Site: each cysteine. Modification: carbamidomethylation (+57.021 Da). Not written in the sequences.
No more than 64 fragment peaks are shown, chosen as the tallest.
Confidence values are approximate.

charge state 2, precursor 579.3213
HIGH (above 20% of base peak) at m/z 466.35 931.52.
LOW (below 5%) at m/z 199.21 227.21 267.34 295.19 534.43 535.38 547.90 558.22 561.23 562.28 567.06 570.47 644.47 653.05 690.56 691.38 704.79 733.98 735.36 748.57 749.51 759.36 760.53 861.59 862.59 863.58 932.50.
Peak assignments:
- 931.52: y7
- 466.35: y7++
- 227.21: b2
- 199.21: a2
- 570.47: precursor-H2O++
- 932.50: y7 isotope
Top candidate: LIPVWDWTK (prob. 80%)

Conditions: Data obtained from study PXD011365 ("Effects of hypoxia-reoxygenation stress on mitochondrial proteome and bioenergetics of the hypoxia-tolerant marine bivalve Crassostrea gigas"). Organism of origin: Magallana gigas. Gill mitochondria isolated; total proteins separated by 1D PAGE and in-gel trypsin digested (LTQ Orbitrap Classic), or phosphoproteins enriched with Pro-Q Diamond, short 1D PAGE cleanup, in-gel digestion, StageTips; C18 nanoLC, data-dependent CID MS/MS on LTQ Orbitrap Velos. Recorded for this sample: material: gill mitochondria; extract: phosphoprotein-enriched mitochondrial proteins. For digestion, trypsin was used. Fragment masses are of low resolution, good to about 0.5 m/z.